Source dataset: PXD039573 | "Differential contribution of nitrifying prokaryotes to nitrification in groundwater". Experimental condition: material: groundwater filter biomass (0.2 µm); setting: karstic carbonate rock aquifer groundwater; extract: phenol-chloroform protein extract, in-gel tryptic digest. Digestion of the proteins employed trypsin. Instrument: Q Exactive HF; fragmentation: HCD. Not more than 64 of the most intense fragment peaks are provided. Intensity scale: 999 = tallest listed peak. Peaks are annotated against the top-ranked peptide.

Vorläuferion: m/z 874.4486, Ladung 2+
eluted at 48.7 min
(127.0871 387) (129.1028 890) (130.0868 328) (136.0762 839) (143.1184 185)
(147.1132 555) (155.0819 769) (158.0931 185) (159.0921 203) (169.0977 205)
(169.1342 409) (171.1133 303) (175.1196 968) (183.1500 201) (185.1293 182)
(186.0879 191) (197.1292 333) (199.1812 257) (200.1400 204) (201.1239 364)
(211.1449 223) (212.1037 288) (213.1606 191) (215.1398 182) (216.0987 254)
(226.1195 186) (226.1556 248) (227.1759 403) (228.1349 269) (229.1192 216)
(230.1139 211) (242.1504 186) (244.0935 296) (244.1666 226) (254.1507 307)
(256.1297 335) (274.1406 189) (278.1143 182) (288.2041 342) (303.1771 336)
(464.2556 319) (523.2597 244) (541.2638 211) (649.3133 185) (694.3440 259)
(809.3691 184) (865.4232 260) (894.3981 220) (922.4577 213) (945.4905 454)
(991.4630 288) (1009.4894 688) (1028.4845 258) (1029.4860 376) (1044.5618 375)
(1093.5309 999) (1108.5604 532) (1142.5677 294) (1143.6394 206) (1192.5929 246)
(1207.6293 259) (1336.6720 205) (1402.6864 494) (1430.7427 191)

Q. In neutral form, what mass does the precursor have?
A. The neutral mass is 1746.883 Da, from (m/z − 1.00728) × 2.

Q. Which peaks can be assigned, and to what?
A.
* 127.0871 = a2
* 129.1028 = y1-H2O
* 130.0868 = y1-NH3
* 147.1132 = y1
* 155.0819 = b2
* 226.1556 = a3
* 254.1507 = b3
* 464.2556 = y4
* 541.2638 = b6
* 694.3440 = y6
* 809.3691 = y7
* 922.4577 = y8
* 945.4905 = y9-CH4SO
* 1009.4894 = y9
* 1044.5618 = y10-CH4SO
* 1108.5604 = y10
* 1207.6293 = y11
* 1336.6720 = y12
* 1430.7427 = y14-CH4SO

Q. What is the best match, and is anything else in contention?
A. GPVSAEVVSLDTEGM[+15.9949]LK
Chance of being right: 99%

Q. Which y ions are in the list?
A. y1, y4, y6, y7, y8, y9, y10, y11 and y12.